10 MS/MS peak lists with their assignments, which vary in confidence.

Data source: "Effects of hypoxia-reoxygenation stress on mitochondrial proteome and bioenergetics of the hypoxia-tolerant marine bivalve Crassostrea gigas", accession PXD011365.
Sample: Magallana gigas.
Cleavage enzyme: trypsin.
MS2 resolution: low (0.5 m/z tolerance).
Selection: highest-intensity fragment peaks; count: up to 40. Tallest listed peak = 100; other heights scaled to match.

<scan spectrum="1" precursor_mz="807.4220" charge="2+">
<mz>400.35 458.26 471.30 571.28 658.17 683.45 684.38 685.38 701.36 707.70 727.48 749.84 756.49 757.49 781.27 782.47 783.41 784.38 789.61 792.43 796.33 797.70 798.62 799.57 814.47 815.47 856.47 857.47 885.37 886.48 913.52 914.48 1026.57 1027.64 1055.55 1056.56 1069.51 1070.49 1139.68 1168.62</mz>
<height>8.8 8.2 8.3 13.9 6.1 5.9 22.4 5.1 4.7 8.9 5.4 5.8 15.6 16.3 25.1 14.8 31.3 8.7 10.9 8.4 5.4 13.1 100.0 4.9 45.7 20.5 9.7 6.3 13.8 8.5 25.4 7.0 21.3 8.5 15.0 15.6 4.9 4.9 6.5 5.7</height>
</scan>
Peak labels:
| m/z | ion |
|---|---|
| 400.35 | y4 |
| 458.26 | b4-17 |
| 471.30 | y5 |
| 571.28 | b5-17 |
| 683.45 | b6-18 |
| 684.38 | b6-17 |
| 685.38 | b6-17 iso1 |
| 701.36 | b6 |
| 783.41 | b7-17 |
| 784.38 | b7-17 iso1 |
| 796.33 | y8-18 |
| 798.62 | parent-18^2 |
| 814.47 | y8 |
| 815.47 | y8 iso1 |
| 913.52 | y9 |
| 914.48 | y9 iso1 |
| 1026.57 | y10 |
| 1027.64 | y10 iso1 |
| 1139.68 | y11 |
Possible peptides: {"QQSMILVPMDAPGVK": 0.90}
Chemical formula: C70H120N18O21S2
Precursor neutral mass: 1612.829 Da

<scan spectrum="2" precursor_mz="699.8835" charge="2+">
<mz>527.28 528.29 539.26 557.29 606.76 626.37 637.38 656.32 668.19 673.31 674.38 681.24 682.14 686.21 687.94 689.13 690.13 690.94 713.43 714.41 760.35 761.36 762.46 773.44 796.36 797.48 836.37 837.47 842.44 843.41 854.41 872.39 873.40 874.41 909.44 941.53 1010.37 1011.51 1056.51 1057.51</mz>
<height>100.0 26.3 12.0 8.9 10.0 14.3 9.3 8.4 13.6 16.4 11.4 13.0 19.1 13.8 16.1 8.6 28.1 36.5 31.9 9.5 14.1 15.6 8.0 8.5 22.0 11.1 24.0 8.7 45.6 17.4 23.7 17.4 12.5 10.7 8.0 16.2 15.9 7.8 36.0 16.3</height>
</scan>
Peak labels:
| m/z | ion |
|---|---|
| 527.28 | y5 |
| 528.29 | y5 iso1 |
| 539.26 | b6-18 |
| 557.29 | b6 |
| 606.76 | y12^2 |
| 626.37 | y6 |
| 656.32 | y13^2 |
| 668.19 | b7-18 |
| 686.21 | b7 |
| 690.94 | parent-18^2 |
| 713.43 | y7 |
| 714.41 | y7 iso1 |
| 773.44 | b8 |
| 842.44 | y8 |
| 843.41 | y8 iso1 |
| 854.41 | b9-18 |
| 872.39 | b9 |
| 873.40 | b9 iso1 |
| 941.53 | y9 |
| 1056.51 | y10 |
| 1057.51 | y10 iso1 |
Possible peptides: {"SVGVDVESVPVGVR": 0.99}
Chemical formula: C60H103N17O21
Precursor neutral mass: 1397.752 Da

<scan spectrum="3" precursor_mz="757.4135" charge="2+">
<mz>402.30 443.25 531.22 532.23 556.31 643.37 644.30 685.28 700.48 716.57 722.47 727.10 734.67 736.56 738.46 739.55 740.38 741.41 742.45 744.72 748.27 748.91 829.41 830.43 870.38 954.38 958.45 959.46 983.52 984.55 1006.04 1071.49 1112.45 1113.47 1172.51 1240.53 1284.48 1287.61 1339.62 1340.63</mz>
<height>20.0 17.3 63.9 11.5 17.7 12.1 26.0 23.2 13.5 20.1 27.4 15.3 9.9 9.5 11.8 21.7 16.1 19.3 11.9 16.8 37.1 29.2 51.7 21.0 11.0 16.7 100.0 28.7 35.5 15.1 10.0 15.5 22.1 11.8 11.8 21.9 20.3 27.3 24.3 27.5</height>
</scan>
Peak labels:
| m/z | ion |
|---|---|
| 402.30 | y3 |
| 443.25 | b4 |
| 531.22 | y4 |
| 532.23 | y4 iso1 |
| 556.31 | b5 |
| 644.30 | y5 |
| 685.28 | b6 |
| 748.27 | parent-18^2 |
| 829.41 | y7 |
| 830.43 | y7 iso1 |
| 870.38 | b8 |
| 958.45 | y8 |
| 959.46 | y8 iso1 |
| 983.52 | b9 |
| 984.55 | b9 iso1 |
| 1071.49 | y9 |
| 1112.45 | b10 |
| 1113.47 | b10 iso1 |
| 1172.51 | y10 |
| 1240.53 | b11 |
| 1287.61 | y11 |
| 1339.62 | b12 |
Possible peptides: {"IIDTLEANIEQVR": 0.99}
Chemical formula: C65H112N18O23
Precursor neutral mass: 1512.812 Da

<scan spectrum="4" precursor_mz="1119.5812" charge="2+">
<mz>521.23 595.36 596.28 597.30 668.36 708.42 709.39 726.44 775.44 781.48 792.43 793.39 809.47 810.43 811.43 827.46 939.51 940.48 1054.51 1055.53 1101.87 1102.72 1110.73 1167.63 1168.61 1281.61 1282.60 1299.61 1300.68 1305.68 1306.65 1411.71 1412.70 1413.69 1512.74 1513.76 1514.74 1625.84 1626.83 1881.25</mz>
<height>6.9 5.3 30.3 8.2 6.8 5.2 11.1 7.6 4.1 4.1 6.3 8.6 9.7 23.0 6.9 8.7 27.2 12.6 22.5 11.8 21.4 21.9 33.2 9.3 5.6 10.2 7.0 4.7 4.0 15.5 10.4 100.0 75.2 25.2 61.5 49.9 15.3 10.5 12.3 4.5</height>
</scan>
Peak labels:
| m/z | ion |
|---|---|
| 521.23 | y5 |
| 595.36 | b5-18 |
| 596.28 | b5-17 |
| 597.30 | b5-17 iso1 |
| 668.36 | y6 |
| 708.42 | b6-18 |
| 709.39 | b6-17 |
| 726.44 | b6 |
| 781.48 | y7 |
| 809.47 | b7-18 |
| 810.43 | b7-17 |
| 811.43 | b7-17 iso1 |
| 827.46 | b7 |
| 939.51 | y9 |
| 940.48 | y9 iso1 |
| 1054.51 | y10 or b9-17 |
| 1110.73 | parent-18^2 |
| 1167.63 | y11 |
| 1168.61 | y11 iso1 |
| 1281.61 | b11-18 |
| 1299.61 | b11 |
| 1300.68 | b11 iso1 |
| 1411.71 | y13 |
| 1412.70 | y13 iso1 |
| 1512.74 | y14 |
| 1513.76 | y14 iso1 |
| 1625.84 | y15 |
| 1626.83 | y15 iso1 |
Possible peptides: {"QQLNEITPFIDGTLFYGPGK": 0.90}
Chemical formula: C104H156N24O31
Precursor neutral mass: 2237.148 Da

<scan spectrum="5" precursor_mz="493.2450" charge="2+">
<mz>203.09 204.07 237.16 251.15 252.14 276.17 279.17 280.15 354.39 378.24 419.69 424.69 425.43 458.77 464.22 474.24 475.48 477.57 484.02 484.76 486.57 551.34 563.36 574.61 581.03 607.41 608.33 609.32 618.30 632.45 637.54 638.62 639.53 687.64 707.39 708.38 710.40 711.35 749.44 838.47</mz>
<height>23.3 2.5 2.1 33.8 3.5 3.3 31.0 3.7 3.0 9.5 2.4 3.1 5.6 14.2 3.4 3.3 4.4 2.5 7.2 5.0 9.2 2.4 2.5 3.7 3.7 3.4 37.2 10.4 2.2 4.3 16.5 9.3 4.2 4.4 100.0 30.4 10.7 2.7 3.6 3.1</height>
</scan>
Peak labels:
| m/z | ion |
|---|---|
| 251.15 | a2 |
| 276.17 | y5^2 |
| 279.17 | b2 |
| 354.39 | y7^2 |
| 378.24 | b3 |
| 464.22 | y4 |
| 551.34 | y5 |
| 608.33 | y6 |
| 609.32 | y6 iso1 |
| 707.39 | y7 |
| 708.38 | y7 iso1 |
| 838.47 | y8 |
Possible peptides: {"FMVGSYGPK": 0.99}
Chemical formula: C46H68N10O12S
Precursor neutral mass: 984.475 Da

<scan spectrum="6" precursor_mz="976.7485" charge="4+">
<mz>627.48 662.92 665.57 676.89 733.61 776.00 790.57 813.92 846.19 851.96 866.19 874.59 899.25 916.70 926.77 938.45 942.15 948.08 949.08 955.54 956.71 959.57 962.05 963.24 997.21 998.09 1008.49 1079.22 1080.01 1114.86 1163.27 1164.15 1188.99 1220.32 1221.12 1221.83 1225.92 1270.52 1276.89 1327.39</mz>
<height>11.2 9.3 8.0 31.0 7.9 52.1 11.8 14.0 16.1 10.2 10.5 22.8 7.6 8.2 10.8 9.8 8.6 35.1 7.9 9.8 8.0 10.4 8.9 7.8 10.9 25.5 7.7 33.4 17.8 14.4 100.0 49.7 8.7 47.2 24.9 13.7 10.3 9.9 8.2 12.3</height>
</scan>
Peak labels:
| m/z | ion |
|---|---|
| 627.48 | b11^2 |
| 665.57 | y19^3 |
| 676.89 | b12^2 |
| 733.61 | b13^2 |
| 776.00 | y22^3 |
| 790.57 | b14^2 |
| 813.92 | y23^3 |
| 846.19 | y16^2 |
| 874.59 | b16^2 or y17^2 |
| 948.08 | y18^2 |
| 1079.22 | y20^2 or b19^2 |
| 1114.86 | y21^2 |
| 1163.27 | y22^2 |
| 1220.32 | y23^2 |
| 1276.89 | y24^2 |
Possible peptides: {"ELPDEDKIELAVINPAYVM[Oxidation]GPVINGSMSTSSEVVKR": 0.75, "ELPDEDKIELAVINPAYVMGPVINGSM[Oxidation]STSSEVVKR": 0.15}
Precursor neutral mass: 3902.965 Da

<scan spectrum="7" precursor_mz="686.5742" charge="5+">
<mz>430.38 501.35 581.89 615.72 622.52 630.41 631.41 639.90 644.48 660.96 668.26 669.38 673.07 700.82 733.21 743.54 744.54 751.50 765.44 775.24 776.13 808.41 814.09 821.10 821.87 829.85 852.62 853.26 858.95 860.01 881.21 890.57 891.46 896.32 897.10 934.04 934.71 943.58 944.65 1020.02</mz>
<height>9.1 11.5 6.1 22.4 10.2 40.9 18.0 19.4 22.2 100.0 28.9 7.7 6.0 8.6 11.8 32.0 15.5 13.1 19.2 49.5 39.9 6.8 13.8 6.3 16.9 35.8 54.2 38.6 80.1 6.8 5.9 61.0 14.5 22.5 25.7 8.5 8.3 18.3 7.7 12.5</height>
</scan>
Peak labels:
| m/z | ion |
|---|---|
| 430.38 | y4 |
| 501.35 | y5 |
| 630.41 | y6 |
| 631.41 | y6 iso1 |
| 743.54 | y7 |
| 744.54 | y7 iso1 |
| 775.24 | b20^3 or b13^2 |
| 829.85 | b21^3 |
| 896.32 | b23^3 |
| 934.04 | b24^3 |
| 943.58 | y9 |
| 944.65 | y9 iso1 |
Possible peptides: {"M[Oxidation]KDVLQITPHEIKDTLIEMAYSLIEAGLIK": 0.50, "MKDVLQITPHEIKDTLIEM[Oxidation]AYSLIEAGLIK": 0.40}
Precursor neutral mass: 3427.835 Da

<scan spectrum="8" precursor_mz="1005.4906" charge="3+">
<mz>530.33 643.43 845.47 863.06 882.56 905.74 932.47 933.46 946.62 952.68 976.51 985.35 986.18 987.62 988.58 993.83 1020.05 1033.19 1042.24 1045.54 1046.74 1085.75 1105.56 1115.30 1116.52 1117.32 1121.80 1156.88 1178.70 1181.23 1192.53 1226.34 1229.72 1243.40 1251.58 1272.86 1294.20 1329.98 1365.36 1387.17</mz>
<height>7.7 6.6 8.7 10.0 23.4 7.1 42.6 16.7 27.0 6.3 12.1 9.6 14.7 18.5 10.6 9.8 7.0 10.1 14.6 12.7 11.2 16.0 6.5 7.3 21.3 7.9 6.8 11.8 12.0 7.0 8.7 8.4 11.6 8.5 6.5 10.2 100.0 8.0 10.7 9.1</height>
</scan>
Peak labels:
| m/z | ion |
|---|---|
| 530.33 | y6 |
| 643.43 | y7 |
| 845.47 | y9 or b8 |
| 882.56 | y17^2 |
| 932.47 | y10 |
| 933.46 | y10 iso1 |
| 946.62 | y18^2 |
| 985.35 | b17^2 |
| 1020.05 | y19^2 |
| 1033.19 | b18-18^2 |
| 1042.24 | b18^2 |
| 1045.54 | y11 |
| 1085.75 | y20^2 or b19^2 |
| 1105.56 | b10-18 |
| 1178.70 | y21^2 |
| 1243.40 | b22^2 |
| 1251.58 | b11 |
| 1272.86 | y23^2 |
| 1329.98 | y24^2 |
| 1365.36 | y25^2 |
Possible peptides: {"SVVANSTWMFKPDYTNQISSDLPTGGAK": 0.90}
Chemical formula: C133H204N34O44S
Precursor neutral mass: 3013.450 Da

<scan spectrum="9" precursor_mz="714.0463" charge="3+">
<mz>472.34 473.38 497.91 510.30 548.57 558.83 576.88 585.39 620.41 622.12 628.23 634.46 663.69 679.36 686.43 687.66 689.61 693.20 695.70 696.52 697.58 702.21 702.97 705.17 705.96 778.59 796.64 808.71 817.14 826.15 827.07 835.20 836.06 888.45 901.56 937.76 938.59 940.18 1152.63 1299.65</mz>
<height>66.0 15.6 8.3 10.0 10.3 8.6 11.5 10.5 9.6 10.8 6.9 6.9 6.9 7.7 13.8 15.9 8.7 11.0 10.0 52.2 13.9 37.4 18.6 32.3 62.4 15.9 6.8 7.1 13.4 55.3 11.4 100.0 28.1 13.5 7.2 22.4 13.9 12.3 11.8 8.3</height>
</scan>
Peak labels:
| m/z | ion |
|---|---|
| 472.34 | y4 |
| 473.38 | y4 iso1 |
| 497.91 | b9^2 |
| 548.57 | b10^2 |
| 576.88 | b11^2 |
| 585.39 | y5 |
| 620.41 | b12^2 or b6-18 |
| 663.69 | b13^2 |
| 686.43 | y6 |
| 778.59 | b15^2 |
| 796.64 | y7-18 |
| 826.15 | b16-18^2 |
| 835.20 | b16^2 |
| 901.56 | y8 |
| 940.18 | b18^2 |
| 1152.63 | b11 |
Possible peptides: {"VRPGIDNLETGSSQTLPLDK": 0.90}
Chemical formula: C91H154N26O33
Precursor neutral mass: 2139.117 Da

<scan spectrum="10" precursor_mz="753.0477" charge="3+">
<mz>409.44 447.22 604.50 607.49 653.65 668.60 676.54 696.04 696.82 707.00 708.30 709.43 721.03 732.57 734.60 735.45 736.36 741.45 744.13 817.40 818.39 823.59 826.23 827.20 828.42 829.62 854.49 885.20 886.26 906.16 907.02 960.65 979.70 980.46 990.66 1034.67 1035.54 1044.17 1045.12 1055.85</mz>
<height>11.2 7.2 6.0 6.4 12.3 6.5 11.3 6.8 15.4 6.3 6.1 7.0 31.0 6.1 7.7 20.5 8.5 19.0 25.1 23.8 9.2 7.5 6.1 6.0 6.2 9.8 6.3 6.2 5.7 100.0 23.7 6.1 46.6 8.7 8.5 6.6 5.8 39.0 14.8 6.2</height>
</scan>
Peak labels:
| m/z | ion |
|---|---|
| 409.44 | y7^2 |
| 447.22 | b4 |
| 604.50 | y16^3 |
| 607.49 | y5 |
| 653.65 | y17^3 |
| 676.54 | b12-18^2 |
| 721.03 | b13^2 |
| 741.45 | y13^2 |
| 817.40 | y7 |
| 818.39 | y7 iso1 |
| 826.23 | b15^2 |
| 906.16 | y16^2 |
| 979.70 | y17^2 |
| 1044.17 | y18^2 |
Possible peptides: {"GIEFPMTDLDHLAPIYTPAR": 0.90}
Chemical formula: C103H157N25O30S
Precursor neutral mass: 2256.121 Da